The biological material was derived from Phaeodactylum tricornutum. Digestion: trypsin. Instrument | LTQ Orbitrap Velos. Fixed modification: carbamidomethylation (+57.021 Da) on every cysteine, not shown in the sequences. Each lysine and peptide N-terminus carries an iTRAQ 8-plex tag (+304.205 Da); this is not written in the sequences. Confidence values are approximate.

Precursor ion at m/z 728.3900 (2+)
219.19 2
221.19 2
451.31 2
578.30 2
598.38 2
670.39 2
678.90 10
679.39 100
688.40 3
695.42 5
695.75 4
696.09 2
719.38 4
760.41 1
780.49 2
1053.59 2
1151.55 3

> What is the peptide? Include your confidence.
1) ASDLS(ph)FK: probable

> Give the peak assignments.
679.39 is prec-H3PO4^2, 719.38 is prec-H2O^2, 578.30 is b3, 451.31 is y1, 780.49 is y4-H3PO4, 598.38 is y2, 760.41 is b5-H3PO4

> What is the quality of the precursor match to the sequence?
The theoretical m/z is 728.3889, which gives an error of +1.6 ppm.

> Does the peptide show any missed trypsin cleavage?
There are none.